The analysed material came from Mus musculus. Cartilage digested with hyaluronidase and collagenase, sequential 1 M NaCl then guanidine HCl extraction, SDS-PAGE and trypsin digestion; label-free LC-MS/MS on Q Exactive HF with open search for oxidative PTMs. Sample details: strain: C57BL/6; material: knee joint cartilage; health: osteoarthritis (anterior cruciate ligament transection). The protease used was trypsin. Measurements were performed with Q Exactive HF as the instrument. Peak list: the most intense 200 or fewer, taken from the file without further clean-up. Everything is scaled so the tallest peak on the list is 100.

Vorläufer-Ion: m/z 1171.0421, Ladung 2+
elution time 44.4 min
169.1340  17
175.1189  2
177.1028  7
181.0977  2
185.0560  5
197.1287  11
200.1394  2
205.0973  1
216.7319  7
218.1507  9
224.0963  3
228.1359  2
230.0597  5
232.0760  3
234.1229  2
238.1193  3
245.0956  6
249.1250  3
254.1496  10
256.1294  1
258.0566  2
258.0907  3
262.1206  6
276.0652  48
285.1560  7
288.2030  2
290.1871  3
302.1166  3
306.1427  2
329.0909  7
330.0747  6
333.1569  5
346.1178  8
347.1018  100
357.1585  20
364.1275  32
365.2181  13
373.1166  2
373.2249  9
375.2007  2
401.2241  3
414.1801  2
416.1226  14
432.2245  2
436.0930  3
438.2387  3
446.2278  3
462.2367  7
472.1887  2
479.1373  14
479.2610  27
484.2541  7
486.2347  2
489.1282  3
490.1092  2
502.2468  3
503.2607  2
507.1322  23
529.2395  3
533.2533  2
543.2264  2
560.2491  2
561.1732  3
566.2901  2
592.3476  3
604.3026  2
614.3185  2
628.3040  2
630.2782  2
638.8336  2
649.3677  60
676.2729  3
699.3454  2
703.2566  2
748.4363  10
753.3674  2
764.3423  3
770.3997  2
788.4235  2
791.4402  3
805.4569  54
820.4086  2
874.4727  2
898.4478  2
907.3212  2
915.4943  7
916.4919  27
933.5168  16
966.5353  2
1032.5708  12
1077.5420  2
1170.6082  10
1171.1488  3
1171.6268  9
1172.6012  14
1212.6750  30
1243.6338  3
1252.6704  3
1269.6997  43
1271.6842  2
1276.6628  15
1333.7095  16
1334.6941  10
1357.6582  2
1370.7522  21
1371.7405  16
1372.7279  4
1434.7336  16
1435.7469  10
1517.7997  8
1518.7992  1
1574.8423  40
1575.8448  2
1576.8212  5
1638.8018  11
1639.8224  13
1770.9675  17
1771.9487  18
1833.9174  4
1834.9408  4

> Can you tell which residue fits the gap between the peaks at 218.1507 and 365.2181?
For a gap of 147.0674, the match is phenylalanine (F), with residue mass 147.0684.

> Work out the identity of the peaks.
{"218.1507": "y2", "365.2181": "y3", "479.2610": "y4", "592.3476": "y5", "649.3677": "y6", "748.4363": "y7", "805.4569": "y8", "933.5168": "y9", "1276.6628": "y12", "638.8336": "y12^2", "1434.7336": "y14", "276.0652": "b2", "347.1018": "b3", "507.1322": "b4", "703.2566": "b6", "200.1394": "y2-18", "462.2367": "y4-17", "788.4235": "y8-17", "916.4919": "y9-17", "1212.6750": "y12-64", "1269.6997": "y13-64", "1370.7522": "y14-64", "1574.8423": "y16-64", "258.0566": "b2-18", "329.0909": "b3-18", "479.1373": "a4", "169.1340": "internal PV-28", "177.1028": "internal GF-28", "197.1287": "internal PV", "205.0973": "internal GF", "228.1359": "internal VQ", "232.0760": "internal AC[+57.0215]", "234.1229": "internal NF-28", "238.1193": "internal TGP-18", "245.0956": "internal PM[+15.9949]", "249.1250": "internal FT", "254.1496": "internal PVG", "256.1294": "internal TGP", "258.0907": "internal C[+57.0215]P", "262.1206": "internal NF", "285.1560": "internal VQG", "302.1166": "internal GPM[+15.9949]", "306.1427": "internal GFT", "333.1569": "internal NFA", "357.1585": "internal C[+57.0215]PV", "375.2007": "internal INF", "414.1801": "internal C[+57.0215]PVG", "432.2245": "internal GINF", "1435.7469": "y14 iso1", "1575.8448": "y16-64 iso1"}

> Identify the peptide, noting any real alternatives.
C[+57.0215]DAC[+57.0215]PVGFTGPM[+15.9949]VQGVGINFAK
Estimated probability: 99%

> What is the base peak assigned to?
The annotation at m/z 347.1018 is b3, which stands for the first 3 residues (CDA), charge 1+.

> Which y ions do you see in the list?
y2, y3, y4, y5, y6, y7, y8, y9, y12 and y14.

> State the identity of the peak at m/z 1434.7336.
The ion observed at m/z 1434.7336 is y14. It represents the last 14 residues (TGPMVQGVGINFAK), charge 1+.